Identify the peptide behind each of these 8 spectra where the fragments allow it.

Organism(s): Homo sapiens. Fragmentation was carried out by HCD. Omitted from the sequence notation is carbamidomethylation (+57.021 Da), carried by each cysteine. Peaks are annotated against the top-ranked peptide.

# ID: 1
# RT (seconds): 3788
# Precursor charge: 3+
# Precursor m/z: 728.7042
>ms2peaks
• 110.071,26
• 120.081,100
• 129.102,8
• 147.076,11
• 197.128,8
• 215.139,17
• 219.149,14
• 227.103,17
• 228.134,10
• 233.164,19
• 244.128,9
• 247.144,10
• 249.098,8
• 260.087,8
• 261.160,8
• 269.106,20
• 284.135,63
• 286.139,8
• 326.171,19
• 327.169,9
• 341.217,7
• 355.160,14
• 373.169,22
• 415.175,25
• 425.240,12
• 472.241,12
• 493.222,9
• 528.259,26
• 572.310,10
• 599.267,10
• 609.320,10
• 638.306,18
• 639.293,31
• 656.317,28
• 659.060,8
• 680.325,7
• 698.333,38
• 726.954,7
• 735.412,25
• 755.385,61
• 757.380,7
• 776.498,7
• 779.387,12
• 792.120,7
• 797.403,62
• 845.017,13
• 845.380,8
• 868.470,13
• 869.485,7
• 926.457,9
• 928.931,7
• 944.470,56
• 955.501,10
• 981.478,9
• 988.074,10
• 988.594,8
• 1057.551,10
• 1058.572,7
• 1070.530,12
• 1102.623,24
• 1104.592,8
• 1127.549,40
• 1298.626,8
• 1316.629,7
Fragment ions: 147.076 (y1 +Q); 284.135 (y2 +H); 415.175 (y3 +M); 528.259 (y4 +L); 656.317 (y5 +Q); 755.385 (y6 +V); 868.470 (y7 +L); 955.501 (y8 +S); 1070.530 (y9 +D); 1127.549 (y10 +G); 244.128 (b2 +DK); 373.169 (b3 +E); 599.267 (b5 +PE); 698.333 (b6 +V); 797.403 (b7 +V); 944.470 (b8 +F); 1057.551 (b9 +I); 1316.629 (b12 +GDS); 639.293 (y5-NH3); 227.103 (b2-NH3); 355.160 (b3-H2O); 680.325 (b6-H2O); 779.387 (b7-H2O); 926.457 (b8-H2O); 1298.626 (b12-H2O); 219.149 (VF-CO internal); 228.134 (VQ internal); 233.164 (FI-CO internal); 247.144 (VF internal); 260.087 (GDS internal); 261.160 (FI internal); 269.106 (MH internal); 286.139 (IGD internal); 326.171 (PEV internal); 341.217 (LVQ internal); 425.240 (PEVV internal); 572.310 (PEVVF internal); 110.071 (H immonium); 120.081 (F immonium)
Rank 1: DKEPEVVFIGDSLVQLMHQ
Confidence: 99%
Theoretical neutral mass: 2183.0933 Da
Precursor neutral mass: 2183.091 Da
Residues the ladder does not order: D1-K2, P4-E5

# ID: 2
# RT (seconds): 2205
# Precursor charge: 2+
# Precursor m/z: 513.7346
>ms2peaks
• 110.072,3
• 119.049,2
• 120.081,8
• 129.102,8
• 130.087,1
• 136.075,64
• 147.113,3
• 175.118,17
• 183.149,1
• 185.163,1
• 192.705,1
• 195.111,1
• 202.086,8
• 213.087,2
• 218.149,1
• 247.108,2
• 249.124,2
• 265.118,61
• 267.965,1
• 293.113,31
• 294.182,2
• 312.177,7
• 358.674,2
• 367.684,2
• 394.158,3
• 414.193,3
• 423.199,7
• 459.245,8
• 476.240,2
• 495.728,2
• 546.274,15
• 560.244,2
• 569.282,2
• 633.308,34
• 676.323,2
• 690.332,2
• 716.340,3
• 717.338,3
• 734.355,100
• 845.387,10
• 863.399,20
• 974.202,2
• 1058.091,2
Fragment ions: 175.118 (y1 +R); 312.177 (y2 +H); 459.245 (y3 +F); 546.274 (y4 +S); 633.308 (y5 +S); 734.355 (y6 +T); 367.684 (y6++); 863.399 (y7 +E); 293.113 (b2 +YE); 394.158 (b3 +T); 716.340 (y6-H2O); 358.674 (y6-H2O++); 845.387 (y7-H2O); 423.199 (y7-H2O++); 265.118 (a2); 110.072 (H immonium); 120.081 (F immonium); 136.075 (Y immonium)
Rank 1: YETSSFHR
Confidence: 99%
Theoretical neutral mass: 1025.4567 Da
Precursor neutral mass: 1025.455 Da
Residues the ladder does not order: none

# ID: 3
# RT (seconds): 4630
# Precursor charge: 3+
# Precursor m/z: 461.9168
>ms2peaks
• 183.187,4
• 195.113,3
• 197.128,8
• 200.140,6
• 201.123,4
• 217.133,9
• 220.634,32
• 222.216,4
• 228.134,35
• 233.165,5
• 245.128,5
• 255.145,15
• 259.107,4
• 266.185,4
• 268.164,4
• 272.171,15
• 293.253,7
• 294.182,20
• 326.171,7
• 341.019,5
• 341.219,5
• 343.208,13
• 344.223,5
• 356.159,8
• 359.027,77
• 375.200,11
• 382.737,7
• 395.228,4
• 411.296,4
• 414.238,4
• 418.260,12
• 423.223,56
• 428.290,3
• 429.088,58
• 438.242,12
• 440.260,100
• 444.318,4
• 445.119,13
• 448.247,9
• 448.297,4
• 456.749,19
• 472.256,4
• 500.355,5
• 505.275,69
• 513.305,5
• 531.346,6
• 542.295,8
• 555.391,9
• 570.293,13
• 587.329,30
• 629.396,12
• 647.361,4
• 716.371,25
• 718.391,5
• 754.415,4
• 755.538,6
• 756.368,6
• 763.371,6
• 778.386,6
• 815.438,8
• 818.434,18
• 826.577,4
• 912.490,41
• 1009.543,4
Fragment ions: 272.171 (y2 +PR); 343.208 (y3 +A); 440.260 (y4 +P); 220.634 (y4++); 587.329 (y5 +F); 716.371 (y6 +E); 815.438 (y7 +V); 912.490 (y8 +P); 456.749 (y8++); 1009.543 (y9 +P); 505.275 (y9++); 228.134 (b2 +[Carbamyl]-AL); 375.200 (b3 +F); 472.256 (b4 +P); 255.145 (y2-NH3); 200.140 (a2); 195.113 (PP internal); 197.128 (PV internal); 217.133 (FP-CO internal); 245.128 (FP internal); 294.182 (PPV internal); 326.171 (PVE internal); 423.223 (PPVE internal); 570.293 (PPVEF internal)
Rank 1: [Carbamyl]-ALFPPVEFPAPR
Confidence: 99%
Theoretical neutral mass: 1382.7347 Da
Precursor neutral mass: 1382.729 Da
Residues the ladder does not order: A1-L2, P11-R12

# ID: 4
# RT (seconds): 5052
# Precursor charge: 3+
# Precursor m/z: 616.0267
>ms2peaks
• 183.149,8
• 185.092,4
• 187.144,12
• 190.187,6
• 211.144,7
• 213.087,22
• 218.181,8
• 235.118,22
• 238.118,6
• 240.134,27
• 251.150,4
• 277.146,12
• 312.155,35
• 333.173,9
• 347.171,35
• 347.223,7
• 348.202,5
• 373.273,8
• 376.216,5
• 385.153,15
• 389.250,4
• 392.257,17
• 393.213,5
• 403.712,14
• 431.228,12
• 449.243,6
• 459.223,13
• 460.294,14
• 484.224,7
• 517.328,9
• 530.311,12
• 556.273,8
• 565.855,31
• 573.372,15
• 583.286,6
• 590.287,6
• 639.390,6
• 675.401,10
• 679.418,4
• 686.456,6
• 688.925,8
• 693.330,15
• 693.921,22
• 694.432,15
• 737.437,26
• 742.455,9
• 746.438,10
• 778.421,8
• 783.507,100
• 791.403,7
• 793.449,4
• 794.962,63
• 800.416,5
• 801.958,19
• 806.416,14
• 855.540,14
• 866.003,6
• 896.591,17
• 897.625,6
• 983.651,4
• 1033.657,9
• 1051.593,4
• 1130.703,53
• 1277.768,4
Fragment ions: 389.250 (y3 +ITR); 573.372 (y5 +IA); 686.456 (y6 +L); 783.507 (y7 +P); 392.257 (y7++); 896.591 (y8 +L); 1033.657 (y9 +H); 517.328 (y9++); 1130.703 (y10 +P); 565.855 (y10++); 1277.768 (y11 +F); 639.390 (y11++); 688.925 (y12++ +V); 746.438 (y13++ +D); 794.962 (y14++ +P); 530.311 (y14+++); 737.437 (y13-H2O++); 240.134 (b2-H2O); 183.149 (IP-CO internal); 185.092 (PD-CO internal); 211.144 (IP internal); 213.087 (PD internal); 235.118 (PH internal); 251.150 (HL internal); 312.155 (PDV internal); 348.202 (PHL internal); 459.223 (PDVF internal); 556.273 (PDVFP internal); 693.330 (PDVFPH internal)
Rank 1: [Carbamyl]-TIPDVFPHLPLIAITR
Confidence: 99%
Theoretical neutral mass: 1845.0513 Da
Precursor neutral mass: 1845.058 Da
Residues the ladder does not order: T1-I2, I12-A13, I14-R16

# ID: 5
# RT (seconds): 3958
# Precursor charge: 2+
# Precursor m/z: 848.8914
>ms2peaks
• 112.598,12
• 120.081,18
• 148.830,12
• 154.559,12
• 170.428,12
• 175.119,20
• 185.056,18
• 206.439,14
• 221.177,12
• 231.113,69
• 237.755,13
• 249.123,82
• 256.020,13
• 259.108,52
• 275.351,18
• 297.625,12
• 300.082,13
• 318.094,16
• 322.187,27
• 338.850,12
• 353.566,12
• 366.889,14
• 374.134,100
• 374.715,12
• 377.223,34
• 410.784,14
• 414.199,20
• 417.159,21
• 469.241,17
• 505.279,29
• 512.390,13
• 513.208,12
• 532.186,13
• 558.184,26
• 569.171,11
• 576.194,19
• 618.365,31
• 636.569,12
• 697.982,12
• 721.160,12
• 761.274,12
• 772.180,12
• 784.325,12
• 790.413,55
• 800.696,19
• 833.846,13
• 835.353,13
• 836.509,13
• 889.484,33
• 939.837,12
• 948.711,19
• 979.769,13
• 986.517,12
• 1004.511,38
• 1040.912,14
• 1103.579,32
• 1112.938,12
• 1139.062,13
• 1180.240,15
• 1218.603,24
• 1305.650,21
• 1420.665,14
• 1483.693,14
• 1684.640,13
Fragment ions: 377.223 (y3 +MVK); 505.279 (y4 +Q); 618.365 (y5 +L); 790.413 (y7 +GD); 889.484 (y8 +V); 1004.511 (y9 +D); 1103.579 (y10 +V); 1218.603 (y11 +D); 1420.665 (y13 +DS); 259.108 (b2-H2O); 374.134 (b3-H2O); 576.194 (b5-H2O); 249.123 (a2); 300.082 (DSD-H2O internal); 318.094 (DSD internal); 414.199 (GDLQ internal); 417.159 (DSDV internal); 120.081 (F immonium)
Rank 1: EFDSDVDVGDLQMVK
Confidence: 99%
Theoretical neutral mass: 1695.7662 Da
Precursor neutral mass: 1695.768 Da
Residues the ladder does not order: E1-F2, D3-S4, G9-D10, M13-K15

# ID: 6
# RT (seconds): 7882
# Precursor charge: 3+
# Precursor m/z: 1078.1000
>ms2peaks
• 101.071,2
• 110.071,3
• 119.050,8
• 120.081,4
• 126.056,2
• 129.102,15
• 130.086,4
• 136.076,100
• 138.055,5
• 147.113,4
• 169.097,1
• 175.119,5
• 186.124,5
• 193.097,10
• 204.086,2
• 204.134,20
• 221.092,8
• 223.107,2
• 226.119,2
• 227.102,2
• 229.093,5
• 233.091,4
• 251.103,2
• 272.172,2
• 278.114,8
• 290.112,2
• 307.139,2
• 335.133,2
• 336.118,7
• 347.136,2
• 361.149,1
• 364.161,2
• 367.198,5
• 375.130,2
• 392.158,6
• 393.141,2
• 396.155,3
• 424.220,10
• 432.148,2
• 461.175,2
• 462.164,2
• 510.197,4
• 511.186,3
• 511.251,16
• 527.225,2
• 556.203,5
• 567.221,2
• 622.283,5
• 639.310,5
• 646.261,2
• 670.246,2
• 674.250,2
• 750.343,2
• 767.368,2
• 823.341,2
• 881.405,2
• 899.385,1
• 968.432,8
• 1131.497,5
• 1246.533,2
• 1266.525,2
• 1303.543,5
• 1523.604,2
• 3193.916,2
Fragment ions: 147.113 (y1 +K); 204.134 (y2 +G); 367.198 (y3 +Y); 424.220 (y4 +G); 511.251 (y5 +S); 639.310 (y6 +Q); 767.368 (y7 +Q); 881.405 (y8 +N); 1131.497 (y10 +YS); 1246.533 (y11 +D); 1303.543 (y12 +G); 278.114 (b3 +GGY); 335.133 (b4 +G); 392.158 (b5 +G); 670.246 (b7 +YD); 129.102 (y1-H2O); 130.086 (y1-NH3); 186.124 (y2-H2O); 622.283 (y6-NH3); 750.343 (y7-NH3); 307.139 (a4); 364.161 (a5); 193.097 (GY-CO internal); 221.092 (GY internal); 223.107 (YS-CO internal); 229.093 (NN internal); 233.091 (YS-H2O internal); 251.103 (YS internal); 336.118 (GYD internal); 393.141 (GGYD internal); 101.071 (Q immonium); 136.076 (Y immonium)
Rank 1: GGYGGYDYTGYNNYYGYGDYSNQQSGYGK as its M+1 isotope
Confidence: 65%
Could also be: GGYGGYDYTGYNN[Deamidated]YYGYGDYSNQQSGYGK, 10%; GGYGGYDYTGYN[Deamidated]NYYGYGDYSNQQSGYGK, 10%
Precursor neutral mass: 3231.278 Da (M+1 peak)

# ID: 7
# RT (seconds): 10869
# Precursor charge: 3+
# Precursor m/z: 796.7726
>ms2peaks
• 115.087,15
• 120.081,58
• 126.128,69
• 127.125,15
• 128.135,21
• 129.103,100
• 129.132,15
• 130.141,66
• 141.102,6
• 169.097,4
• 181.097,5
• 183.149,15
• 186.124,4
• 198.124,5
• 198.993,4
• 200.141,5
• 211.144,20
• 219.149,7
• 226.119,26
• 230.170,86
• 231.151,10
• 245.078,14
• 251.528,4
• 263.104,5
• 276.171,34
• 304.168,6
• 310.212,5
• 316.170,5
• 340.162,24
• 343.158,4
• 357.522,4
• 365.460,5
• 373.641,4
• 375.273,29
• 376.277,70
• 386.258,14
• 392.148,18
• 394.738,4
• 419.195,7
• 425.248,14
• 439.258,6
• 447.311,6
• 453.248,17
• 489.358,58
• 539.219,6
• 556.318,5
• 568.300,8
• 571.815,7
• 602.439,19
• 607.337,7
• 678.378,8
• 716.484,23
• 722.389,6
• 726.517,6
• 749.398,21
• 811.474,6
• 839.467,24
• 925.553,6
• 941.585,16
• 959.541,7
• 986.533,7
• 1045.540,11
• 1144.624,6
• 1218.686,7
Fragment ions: 120.081 (F immonium)
Rank 1: LKLVDQCFLQHTRFINVGVT
Confidence: 60%
Could also be: anything else, 40%
Precursor neutral mass: 2387.296 Da

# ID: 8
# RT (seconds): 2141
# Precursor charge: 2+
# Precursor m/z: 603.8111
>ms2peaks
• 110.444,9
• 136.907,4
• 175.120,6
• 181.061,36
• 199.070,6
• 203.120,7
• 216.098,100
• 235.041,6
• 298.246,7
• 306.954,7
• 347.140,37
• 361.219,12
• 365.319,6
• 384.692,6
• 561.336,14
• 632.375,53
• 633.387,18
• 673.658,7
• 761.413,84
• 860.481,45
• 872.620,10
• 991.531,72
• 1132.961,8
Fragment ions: 175.120 (y1 +R); 361.219 (y3 +SV); 561.336 (y5 +SL); 632.375 (y6 +A); 761.413 (y7 +E); 860.481 (y8 +V); 991.531 (y9 +M); 216.098 (b2 +SQ); 347.140 (b3 +M); 199.070 (b2-NH3)
Rank 1: SQMVEASLSVR
Confidence: 99%
Theoretical neutral mass: 1205.6074 Da
Precursor neutral mass: 1205.608 Da
Residues the ladder does not order: S1-Q2, S7-L8, S9-V10